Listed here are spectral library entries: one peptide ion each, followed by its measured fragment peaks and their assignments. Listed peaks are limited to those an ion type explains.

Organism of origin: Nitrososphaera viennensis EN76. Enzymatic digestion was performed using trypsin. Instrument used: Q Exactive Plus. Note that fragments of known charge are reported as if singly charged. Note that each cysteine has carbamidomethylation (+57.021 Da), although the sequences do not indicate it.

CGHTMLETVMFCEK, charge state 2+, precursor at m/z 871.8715
<peaks>
1742.731 [82] = prec
1582.699 [7] = y13
1388.622 [64] = y11
1287.581 [44] = y10
1160.498 [14] = b10
1156.527 [24] = y9
1043.459 [35] = y8
1029.452 [16] = b9
1011.433 [39] = b9-H2O
930.384 [17] = b8
914.411 [18] = y7
912.371 [9] = b8-H2O
829.330 [19] = b7
813.367 [7] = y6
763.338 [8] = y12^2
754.339 [13] = y12-H2O^2
714.294 [75] = y5
700.290 [30] = b6
587.210 [27] = b5
583.251 [73] = y4
569.200 [13] = b5-H2O
456.164 [48] = b4
439.146 [8] = internal MFC
438.155 [12] = b4-H2O
436.186 [93] = y3
355.119 [100] = b3
290.080 [11] = internal CE
276.156 [39] = y2
262.086 [7] = internal CE-CO
258.145 [34] = y2-H2O
239.114 [19] = internal HT
195.087 [7] = internal GH
147.113 [44] = y1
133.043 [12] = a1
129.102 [26] = y1-H2O
120.081 [13] = F immonium
</peaks>
Est. probability: 0.99